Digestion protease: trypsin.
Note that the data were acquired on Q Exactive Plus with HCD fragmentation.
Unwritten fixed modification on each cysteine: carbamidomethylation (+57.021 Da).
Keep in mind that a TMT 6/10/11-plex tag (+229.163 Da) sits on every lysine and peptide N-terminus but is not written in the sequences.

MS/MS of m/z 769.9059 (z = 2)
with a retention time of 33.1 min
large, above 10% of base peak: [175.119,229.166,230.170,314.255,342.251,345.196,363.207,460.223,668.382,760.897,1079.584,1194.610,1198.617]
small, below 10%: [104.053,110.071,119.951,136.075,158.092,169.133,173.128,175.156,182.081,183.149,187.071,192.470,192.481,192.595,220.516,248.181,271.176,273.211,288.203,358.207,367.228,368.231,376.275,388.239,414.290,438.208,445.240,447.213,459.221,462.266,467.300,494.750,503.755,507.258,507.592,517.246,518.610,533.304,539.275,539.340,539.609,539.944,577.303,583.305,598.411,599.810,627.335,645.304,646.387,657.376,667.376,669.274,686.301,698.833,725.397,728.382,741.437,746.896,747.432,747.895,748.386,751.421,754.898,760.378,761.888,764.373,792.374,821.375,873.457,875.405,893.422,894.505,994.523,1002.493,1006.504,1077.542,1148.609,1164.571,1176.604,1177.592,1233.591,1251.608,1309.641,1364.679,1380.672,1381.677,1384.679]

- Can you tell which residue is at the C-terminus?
  Arginine (R).

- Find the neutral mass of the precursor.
  1537.797 Da, from (m/z − 1.00728) × 2.

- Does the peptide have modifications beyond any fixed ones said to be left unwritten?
  Yes (deamidation on N2).

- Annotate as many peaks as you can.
  y1 175.119, y2 288.203, y4 462.266, y5 533.304, y6 646.387, y7 747.432, y8 894.505, y10 1079.584, y11 1194.610, b1 345.196, b2 460.223, b3 517.246, b4 645.304, b5 792.374, b6 893.422, b7 1006.504, b8 1077.542, b9 1164.571, b10 1251.608, b11 1364.679, y1-NH3 158.092, y2-NH3 271.176, y3-NH3 358.207, y4-NH3 445.240, y11-H2O 1176.604, y11-NH3 1177.592, b6-H2O 875.405, b10-H2O 1233.591, a5 764.373, precursor-H2O 2+ 760.897, intact tag 230.170

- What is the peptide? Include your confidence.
  DN[Deamidated]GQFTIASSIR
Confidence: confident
Runners-up: none found